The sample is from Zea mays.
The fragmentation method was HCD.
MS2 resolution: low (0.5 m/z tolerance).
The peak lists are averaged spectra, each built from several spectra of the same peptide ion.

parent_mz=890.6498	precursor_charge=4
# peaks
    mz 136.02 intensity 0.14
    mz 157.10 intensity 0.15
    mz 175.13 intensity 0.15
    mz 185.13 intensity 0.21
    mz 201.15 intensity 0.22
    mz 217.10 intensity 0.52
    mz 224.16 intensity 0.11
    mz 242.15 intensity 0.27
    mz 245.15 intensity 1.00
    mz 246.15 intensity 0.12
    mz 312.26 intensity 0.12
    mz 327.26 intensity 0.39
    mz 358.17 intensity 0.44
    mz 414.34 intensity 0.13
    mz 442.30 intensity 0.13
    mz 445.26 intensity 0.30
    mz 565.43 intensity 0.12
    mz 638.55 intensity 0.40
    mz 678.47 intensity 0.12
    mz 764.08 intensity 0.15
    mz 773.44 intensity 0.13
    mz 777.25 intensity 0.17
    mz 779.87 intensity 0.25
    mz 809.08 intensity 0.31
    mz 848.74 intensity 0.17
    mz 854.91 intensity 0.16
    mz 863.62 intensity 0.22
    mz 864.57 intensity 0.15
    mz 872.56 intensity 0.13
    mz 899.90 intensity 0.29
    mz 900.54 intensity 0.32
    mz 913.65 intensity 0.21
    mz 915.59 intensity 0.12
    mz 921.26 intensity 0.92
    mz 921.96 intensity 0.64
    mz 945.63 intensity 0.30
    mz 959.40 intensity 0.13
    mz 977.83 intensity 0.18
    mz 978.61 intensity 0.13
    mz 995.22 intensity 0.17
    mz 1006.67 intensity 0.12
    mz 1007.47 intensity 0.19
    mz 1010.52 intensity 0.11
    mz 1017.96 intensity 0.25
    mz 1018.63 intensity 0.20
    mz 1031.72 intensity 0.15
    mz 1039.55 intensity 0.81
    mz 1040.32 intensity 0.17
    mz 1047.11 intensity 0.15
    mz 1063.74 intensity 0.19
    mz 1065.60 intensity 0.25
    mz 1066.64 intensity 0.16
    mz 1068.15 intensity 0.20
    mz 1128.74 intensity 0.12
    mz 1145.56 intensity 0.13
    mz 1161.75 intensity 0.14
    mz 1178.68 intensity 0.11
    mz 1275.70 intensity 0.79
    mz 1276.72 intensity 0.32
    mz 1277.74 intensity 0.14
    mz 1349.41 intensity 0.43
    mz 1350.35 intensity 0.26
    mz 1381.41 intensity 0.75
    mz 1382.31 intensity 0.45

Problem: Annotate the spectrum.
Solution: 175.13 is y1 +R; 565.43 is y5; 678.47 is y6 +L; 1065.60 is y10; 1178.68 is y11 +L; 1275.70 is y12 +P; 638.55 is y12(2+); 809.08 is y15(2+) +GM[Oxidation]H; 945.63 is y18(2+) +SAD; 995.22 is y19(2+) +V; 1063.74 is y20(2+) +H; 1381.41 is y25(2+); 921.26 is y25(3+); 977.83 is y27(3+) +GL; 1039.55 is y29(3+) +PS; 245.15 is b2 +DE; 358.17 is b3 +L; 445.26 is b4 +S; 157.10 is y1-H2O; 217.10 is a2; 136.02 is immonium Y; 1066.64 is y10+i

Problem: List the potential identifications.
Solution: {"DELSPSGLPDYMEHVSADGM[Oxidation]HPLGSNELSMATR": "very high, 98%"}

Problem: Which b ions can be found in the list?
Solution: b2, b3 and b4.

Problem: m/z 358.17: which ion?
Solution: Peak at m/z 358.17, assigned b3: the first 3 residues (DEL), charge 1+.

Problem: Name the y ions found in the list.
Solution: y1, y5, y6, y10, y11, y12, y15, y18, y19, y20, y25, y27 and y29.